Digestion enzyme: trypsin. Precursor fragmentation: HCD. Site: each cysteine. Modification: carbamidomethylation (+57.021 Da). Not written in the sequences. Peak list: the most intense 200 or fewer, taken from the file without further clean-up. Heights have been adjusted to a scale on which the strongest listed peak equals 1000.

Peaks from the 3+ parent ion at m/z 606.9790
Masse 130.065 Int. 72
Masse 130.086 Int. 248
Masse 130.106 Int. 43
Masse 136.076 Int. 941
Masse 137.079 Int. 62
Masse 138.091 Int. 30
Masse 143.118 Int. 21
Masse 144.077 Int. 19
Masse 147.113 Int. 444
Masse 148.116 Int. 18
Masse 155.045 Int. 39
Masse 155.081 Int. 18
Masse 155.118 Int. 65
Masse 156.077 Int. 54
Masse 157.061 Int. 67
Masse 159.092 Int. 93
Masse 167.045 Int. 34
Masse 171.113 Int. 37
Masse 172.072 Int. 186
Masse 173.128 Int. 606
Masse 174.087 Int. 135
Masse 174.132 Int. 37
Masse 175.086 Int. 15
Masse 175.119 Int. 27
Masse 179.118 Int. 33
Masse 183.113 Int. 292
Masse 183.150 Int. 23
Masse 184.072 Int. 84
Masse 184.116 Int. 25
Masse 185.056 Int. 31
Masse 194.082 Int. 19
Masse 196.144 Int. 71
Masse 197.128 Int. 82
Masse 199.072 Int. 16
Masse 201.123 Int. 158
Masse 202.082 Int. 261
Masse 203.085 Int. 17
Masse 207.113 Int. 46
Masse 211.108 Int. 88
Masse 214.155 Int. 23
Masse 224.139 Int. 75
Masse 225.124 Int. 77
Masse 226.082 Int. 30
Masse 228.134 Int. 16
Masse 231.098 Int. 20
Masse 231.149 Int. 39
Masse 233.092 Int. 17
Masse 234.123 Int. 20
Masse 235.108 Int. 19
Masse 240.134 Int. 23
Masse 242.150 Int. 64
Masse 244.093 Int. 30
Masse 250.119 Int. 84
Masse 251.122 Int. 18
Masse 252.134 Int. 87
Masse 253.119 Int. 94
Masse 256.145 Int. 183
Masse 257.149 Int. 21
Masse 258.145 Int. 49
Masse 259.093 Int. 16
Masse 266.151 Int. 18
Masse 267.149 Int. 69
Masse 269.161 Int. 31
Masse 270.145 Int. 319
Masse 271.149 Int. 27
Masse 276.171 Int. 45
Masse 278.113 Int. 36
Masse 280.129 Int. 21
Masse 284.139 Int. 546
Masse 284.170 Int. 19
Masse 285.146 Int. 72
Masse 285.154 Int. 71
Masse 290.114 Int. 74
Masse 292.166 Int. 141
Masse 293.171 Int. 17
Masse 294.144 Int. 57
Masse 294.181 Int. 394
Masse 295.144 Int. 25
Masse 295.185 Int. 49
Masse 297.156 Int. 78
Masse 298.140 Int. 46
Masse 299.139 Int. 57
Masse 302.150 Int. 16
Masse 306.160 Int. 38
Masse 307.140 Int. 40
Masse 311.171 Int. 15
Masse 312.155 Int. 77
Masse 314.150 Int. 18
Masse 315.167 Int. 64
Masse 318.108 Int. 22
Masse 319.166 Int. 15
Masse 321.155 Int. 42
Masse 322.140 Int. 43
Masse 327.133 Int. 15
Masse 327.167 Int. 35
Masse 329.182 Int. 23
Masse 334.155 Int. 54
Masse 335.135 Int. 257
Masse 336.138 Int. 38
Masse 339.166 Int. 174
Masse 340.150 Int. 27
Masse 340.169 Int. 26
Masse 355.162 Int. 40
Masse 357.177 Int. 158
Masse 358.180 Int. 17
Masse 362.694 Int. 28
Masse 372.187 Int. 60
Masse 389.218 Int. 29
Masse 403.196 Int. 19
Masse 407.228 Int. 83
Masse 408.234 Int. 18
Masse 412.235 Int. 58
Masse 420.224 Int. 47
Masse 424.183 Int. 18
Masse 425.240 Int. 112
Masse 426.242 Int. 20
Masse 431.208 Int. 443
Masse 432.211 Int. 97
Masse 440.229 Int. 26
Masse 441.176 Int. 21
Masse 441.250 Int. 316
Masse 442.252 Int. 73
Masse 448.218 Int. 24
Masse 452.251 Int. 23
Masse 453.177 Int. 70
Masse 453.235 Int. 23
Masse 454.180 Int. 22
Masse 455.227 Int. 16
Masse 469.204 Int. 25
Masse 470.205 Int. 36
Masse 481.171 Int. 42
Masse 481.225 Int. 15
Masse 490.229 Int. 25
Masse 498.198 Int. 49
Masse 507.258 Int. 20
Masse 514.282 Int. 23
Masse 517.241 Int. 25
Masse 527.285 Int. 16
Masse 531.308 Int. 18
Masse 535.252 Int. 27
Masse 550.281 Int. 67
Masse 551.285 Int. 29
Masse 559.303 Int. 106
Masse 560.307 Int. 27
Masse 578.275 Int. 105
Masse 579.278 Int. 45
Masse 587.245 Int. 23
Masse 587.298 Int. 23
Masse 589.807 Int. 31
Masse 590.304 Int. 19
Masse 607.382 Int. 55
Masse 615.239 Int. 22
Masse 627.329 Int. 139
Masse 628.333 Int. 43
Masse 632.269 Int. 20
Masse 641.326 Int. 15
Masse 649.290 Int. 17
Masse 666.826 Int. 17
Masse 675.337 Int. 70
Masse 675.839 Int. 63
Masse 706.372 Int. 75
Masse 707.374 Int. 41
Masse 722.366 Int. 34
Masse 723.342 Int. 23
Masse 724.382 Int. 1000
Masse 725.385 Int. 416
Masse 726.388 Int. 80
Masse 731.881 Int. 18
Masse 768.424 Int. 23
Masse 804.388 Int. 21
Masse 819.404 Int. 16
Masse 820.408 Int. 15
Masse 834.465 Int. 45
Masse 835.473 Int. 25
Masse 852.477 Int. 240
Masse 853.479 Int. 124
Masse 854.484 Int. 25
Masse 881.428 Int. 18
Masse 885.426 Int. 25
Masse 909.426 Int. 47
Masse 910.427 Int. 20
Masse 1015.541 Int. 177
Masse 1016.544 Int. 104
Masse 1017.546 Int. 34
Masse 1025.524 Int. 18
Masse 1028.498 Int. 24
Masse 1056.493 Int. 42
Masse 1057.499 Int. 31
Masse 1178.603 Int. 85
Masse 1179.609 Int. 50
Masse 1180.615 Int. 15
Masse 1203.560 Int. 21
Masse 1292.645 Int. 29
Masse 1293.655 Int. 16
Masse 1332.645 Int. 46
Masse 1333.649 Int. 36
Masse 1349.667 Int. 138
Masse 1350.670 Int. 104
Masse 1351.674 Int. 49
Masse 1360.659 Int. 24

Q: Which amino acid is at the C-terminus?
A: Lysine, written K.

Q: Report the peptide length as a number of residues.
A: It has 14 residues.

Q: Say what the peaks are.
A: y1 +K = 147.113 | y2 +F = 294.181 | y3 +F = 441.250 | y4 +W = 627.329 | y5 +P = 724.382 | y5 2+ = 362.694 | y6 +K = 852.477 | y7 +Y = 1015.541 | y8 +Y = 1178.603 | y8 2+ = 589.807 | y9 +N = 1292.645 | y10 +G = 1349.667 | y10 2+ = 675.337 | y11 2+ +I = 731.881 | b2 +(ac)-LN = 270.145 | b3 +S = 357.177 | b5 +IG = 527.285 | b6 +N = 641.326 | b7 +Y = 804.388 | y1-NH3 = 130.086 | y2-H2O = 276.171 | y10-NH3 = 1332.645 | y10-NH3 2+ = 666.826 | b2-H2O = 252.134 | b2-NH3 = 253.119 | b3-H2O = 339.166 | b3-NH3 = 340.150 | b4-H2O = 452.251 | b4-NH3 = 453.235 | b11-H2O = 1360.659 | a2 = 242.150 | a3 = 329.182 | internal IG-CO = 143.118 | internal GN-CO = 144.077 | internal IG = 171.113 | internal GN = 172.072 | internal SI-CO = 173.128 | internal NS-CO = 174.087 | internal SI-H2O = 183.113 | internal NS-H2O = 184.072 | internal SI = 201.123 | internal NS = 202.082 | internal SIG-H2O = 240.134 | internal NY-CO = 250.119 | internal PW-CO = 256.145 | internal SIG = 258.145 | internal FF-CO = 267.149 | internal NY = 278.113 | internal PW = 284.139 | internal IGN = 285.154 | internal YK = 292.166 | internal FF = 295.144 | internal NSI-H2O = 297.156 | internal YY-CO = 299.139 | internal WF-CO = 306.160 | internal NSI = 315.167 | internal YY = 327.133 | internal WF = 334.155 | internal GNY = 335.135 | internal NSIG = 372.187 | internal YKP = 389.218 | internal KPW = 412.235 | internal PWF = 431.208 | internal NYY = 441.176 | internal IGNY = 448.218 | internal YYK = 455.227 | internal WFF = 481.225 | internal GNYY = 498.198 | internal KPWF = 559.303 | internal PWFF = 578.275 | imm. Y = 136.076 | imm. W = 159.092 | imm. Y M+1 = 137.079 | y1 M+1 = 148.116 | internal SI-CO M+1 = 174.132 | internal SI-H2O M+1 = 184.116 | internal NS M+1 = 203.085 | internal NY-CO M+1 = 251.122 | internal PW-CO M+1 = 257.149 | b2 M+1 = 271.149 | internal PW M+1 = 285.146 | internal YK M+1 = 293.171 | y2 M+1 = 295.185 | internal GNY M+1 = 336.138 | b3-H2O M+1 = 340.169 | b3 M+1 = 358.180 | internal PWF M+1 = 432.211 | y3 M+1 = 442.252 | internal KPWF M+1 = 560.307 | internal PWFF M+1 = 579.278 | y8 2+ M+1 = 590.304 | y4 M+1 = 628.333 | y10 2+ M+1 = 675.839 | y5 M+1 = 725.385 | y5 M+2 = 726.388 | y6 M+1 = 853.479 | y6 M+2 = 854.484 | y7 M+1 = 1016.544 | y7 M+2 = 1017.546 | y8 M+1 = 1179.609 | y8 M+2 = 1180.615 | y9 M+1 = 1293.655 | y10-NH3 M+1 = 1333.649 | y10 M+1 = 1350.670 | y10 M+2 = 1351.674

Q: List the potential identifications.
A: (ac)-LNSIGNYYKPWFFK
Estimated confidence: near certain, 99%
Other possibilities: nothing close

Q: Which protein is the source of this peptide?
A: Delta(24)-sterol reductase (DHCR24, Q15392), residues 293 to 306.

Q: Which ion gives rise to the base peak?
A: You are looking at y5 at m/z 724.382, which corresponds to the last 5 residues (PWFFK), charge 1+.

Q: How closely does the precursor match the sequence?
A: The m/z calculates to 606.9786, so the error is +0.6 ppm.

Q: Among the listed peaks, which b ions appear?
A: b2, b3, b5, b6 and b7.